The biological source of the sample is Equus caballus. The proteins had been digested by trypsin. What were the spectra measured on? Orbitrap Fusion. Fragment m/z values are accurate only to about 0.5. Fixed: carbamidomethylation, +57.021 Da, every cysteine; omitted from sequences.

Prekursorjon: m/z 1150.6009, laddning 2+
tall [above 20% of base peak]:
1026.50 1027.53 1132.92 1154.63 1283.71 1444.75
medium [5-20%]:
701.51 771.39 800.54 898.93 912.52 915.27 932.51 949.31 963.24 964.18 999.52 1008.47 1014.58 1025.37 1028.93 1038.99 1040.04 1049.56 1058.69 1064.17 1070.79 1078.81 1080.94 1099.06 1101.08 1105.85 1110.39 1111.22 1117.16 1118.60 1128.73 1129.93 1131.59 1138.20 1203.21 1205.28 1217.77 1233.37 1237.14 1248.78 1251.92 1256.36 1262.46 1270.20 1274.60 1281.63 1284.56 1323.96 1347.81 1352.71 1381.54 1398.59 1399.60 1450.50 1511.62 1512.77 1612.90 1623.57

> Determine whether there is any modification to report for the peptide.
No reportable modification.

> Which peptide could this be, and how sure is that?
LATSVSETLDEKPEVNVDVVR, 0.99

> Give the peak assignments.
mz,ion
1026.50,y9
1283.71,y11
1027.53,y9 isotope
1154.63,y10
1058.69,y19++
1398.59,y12
1612.90,y14
701.51,y6
912.52,y8-NH3
1284.56,y11 isotope
1008.47,y9-H2O or y18++
999.52,b10-H2O
1511.62,y13
771.39,b8-H2O
1274.60,b12
800.54,y7
1399.60,y12 isotope
915.27,y16++
1512.77,y13 isotope

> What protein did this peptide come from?
Ubiquitin-like modifier-activating enzyme 6 (UBA6, F6SA09), residues 357 to 377.